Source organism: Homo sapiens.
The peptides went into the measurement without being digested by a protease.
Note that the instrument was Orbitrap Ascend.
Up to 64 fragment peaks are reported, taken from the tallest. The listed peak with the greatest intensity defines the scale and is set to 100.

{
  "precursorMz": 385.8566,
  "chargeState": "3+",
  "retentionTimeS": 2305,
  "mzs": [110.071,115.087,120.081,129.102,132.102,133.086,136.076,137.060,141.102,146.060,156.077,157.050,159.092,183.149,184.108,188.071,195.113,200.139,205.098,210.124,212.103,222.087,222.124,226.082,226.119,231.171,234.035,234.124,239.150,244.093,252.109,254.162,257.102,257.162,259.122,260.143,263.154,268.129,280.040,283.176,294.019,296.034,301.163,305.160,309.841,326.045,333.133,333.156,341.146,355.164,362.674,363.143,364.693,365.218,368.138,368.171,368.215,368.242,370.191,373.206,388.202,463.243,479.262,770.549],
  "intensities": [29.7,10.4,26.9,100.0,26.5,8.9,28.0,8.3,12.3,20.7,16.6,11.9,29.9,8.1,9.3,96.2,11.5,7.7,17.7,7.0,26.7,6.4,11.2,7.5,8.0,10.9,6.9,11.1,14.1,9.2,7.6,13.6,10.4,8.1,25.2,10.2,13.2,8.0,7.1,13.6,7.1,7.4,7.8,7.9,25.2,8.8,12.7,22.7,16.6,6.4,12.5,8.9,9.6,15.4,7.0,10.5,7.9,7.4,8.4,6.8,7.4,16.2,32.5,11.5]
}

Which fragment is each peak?
110.071  immonium H
120.081  b2-H2O^2
159.092  immonium W
205.098  y1
239.150  b2-H2O
257.162  b2
333.156  y2
362.674  b6^2

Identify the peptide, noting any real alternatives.
KQNHESVQW (very high)